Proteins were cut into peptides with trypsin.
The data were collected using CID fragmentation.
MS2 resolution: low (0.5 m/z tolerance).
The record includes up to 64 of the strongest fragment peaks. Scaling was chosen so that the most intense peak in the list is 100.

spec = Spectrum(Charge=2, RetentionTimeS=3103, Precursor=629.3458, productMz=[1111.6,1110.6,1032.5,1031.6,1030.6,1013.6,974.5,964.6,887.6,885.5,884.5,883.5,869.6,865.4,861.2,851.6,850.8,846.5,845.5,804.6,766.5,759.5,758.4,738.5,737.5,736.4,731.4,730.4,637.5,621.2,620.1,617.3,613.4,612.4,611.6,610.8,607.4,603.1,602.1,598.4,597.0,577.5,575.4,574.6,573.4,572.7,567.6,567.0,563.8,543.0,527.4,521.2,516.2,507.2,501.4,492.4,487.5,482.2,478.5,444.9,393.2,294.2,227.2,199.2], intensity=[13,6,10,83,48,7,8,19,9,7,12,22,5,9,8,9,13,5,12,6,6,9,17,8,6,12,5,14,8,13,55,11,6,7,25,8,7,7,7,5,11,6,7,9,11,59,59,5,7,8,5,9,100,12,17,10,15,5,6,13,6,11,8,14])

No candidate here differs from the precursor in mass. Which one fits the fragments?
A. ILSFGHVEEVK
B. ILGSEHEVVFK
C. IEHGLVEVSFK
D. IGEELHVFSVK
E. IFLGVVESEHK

B (ILGSEHEVVFK). Totals of matched b and y ions: 8 for A, 17 for B, 4 for C, 3 for D and 6 for E.

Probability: 99%
Matched peaks:
a2 199.2
b2 227.2
y2 294.2
y3 393.2
b5-H2O 482.2
y4 492.4
y9++ 516.2
y10-H2O++ 563.8
y10++ 572.7
prec-H2O++ 620.1
b6 637.5
y6 758.4
y6 13C 759.5
b7 766.5
b8 865.4
y7-H2O 869.6
y7 887.6
b9 964.6
y8 974.5
y9-H2O 1013.6
y9 1031.6
y9 13C 1032.5
b10 1111.6